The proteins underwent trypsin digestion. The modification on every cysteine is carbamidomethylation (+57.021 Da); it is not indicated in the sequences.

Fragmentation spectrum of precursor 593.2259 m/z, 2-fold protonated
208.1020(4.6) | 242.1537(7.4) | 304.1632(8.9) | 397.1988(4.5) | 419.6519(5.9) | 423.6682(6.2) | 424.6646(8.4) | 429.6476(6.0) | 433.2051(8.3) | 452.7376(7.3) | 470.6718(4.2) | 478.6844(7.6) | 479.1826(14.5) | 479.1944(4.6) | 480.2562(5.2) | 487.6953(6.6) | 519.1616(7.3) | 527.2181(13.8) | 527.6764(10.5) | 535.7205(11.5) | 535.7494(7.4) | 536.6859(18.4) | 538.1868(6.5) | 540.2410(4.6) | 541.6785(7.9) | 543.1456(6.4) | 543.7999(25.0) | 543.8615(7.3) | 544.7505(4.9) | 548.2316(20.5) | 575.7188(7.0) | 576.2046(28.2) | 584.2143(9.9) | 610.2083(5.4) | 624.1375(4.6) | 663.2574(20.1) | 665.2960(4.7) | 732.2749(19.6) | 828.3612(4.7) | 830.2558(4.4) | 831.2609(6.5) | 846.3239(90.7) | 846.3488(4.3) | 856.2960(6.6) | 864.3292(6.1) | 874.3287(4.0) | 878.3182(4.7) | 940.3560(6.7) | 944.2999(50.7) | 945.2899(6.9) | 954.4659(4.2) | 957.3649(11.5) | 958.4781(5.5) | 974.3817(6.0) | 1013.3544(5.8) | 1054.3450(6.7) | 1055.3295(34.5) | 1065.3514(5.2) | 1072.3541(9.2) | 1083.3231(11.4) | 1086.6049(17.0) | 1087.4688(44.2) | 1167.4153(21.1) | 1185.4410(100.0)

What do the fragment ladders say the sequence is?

A neutral mass of 1184.437 Da follows from the precursor at m/z 593.2259 with charge 2+.

y ladder from the C-terminus, baseline water + proton = 19.018:
y2 304.1632: +285.1454 = a gap, perhaps E + R, or V + W
y3 433.2051: +129.0419 = E
y4 548.2316: +115.0265 = D
y5 663.2574: +115.0258 = D
y6 830.2558: +166.9984 = S(+79.97)
y7 944.2999: +114.0441 = N
y8 1072.3541: +128.0542 = Q
Step from the last y ion to MH+: 113.09 = L/I

Partial sequence: LQNS[Phospho]DDE(285.1454 Da). L stands for leucine or isoleucine, which have the same mass.

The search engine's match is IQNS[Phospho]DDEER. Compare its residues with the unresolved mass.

Gap 285.1454 -> ER (285.144)
The peptide's calculated mass is 1184.435 Da.

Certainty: 99%
Marked peaks:
b2: 242.1537
y2: 304.1632
y7-H3PO4²⁺: 423.6682
y3: 433.2051
y8-H3PO4²⁺: 487.6953
y8-H2O²⁺: 527.6764
y8²⁺: 536.6859
b5-H3PO4: 540.2410
y4: 548.2316
parent-H2O²⁺: 584.2143
y5: 663.2574
y6-H3PO4: 732.2749
y6: 830.2558
y7-H3PO4: 846.3239
y7: 944.2999
y8-H3PO4: 974.3817
y8-H2O: 1054.3450
y8-NH3: 1055.3295
y8: 1072.3541
parent: 1185.4410